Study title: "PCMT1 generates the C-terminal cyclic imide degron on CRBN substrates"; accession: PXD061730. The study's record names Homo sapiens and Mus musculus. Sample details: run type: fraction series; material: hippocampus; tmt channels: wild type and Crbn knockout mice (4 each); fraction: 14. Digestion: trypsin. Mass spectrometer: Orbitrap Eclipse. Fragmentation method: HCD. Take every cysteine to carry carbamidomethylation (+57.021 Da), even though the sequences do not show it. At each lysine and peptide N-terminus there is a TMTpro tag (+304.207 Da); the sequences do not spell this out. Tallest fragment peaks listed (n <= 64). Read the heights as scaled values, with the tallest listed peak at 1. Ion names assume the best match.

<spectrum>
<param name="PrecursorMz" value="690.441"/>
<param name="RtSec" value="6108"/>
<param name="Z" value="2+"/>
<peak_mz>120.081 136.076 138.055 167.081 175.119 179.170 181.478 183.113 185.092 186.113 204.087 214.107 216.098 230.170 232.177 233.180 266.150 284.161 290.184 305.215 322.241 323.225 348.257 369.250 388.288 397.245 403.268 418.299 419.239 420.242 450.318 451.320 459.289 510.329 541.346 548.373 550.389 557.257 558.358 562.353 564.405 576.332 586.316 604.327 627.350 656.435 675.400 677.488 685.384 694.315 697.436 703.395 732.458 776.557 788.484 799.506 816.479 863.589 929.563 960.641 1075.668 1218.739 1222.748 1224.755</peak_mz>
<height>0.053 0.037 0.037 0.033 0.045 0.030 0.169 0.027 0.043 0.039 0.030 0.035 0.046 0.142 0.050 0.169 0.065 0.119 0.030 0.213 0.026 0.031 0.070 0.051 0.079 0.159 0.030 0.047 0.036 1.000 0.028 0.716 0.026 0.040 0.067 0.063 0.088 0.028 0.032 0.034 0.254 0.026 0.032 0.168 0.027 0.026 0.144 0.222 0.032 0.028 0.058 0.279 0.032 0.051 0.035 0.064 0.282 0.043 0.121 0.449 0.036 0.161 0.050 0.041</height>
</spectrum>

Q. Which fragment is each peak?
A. y1 451.320 | y2 564.405 | y3 677.488 | y4 776.557 | y5 863.589 | y6 960.641 | b1 420.242 | b3 604.327 | b4 703.395 | b5 816.479 | b6 929.563 | b3-H2O 586.316 | b4-H2O 685.384 | a3 576.332 | a4 675.400 | a5 788.484 | int(PS-H2O) 167.081 | int(PS) 185.092 | int(PSV-H2O) 266.150 | int(PSV) 284.161 | int(PSVL) 397.245 | int(PSVLI) 510.329 | cleaved tag 305.215

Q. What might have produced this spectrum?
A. DPSVLIK - 99%

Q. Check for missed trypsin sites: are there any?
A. Missed cleavages: none.

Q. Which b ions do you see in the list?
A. b1, b3, b4, b5 and b6.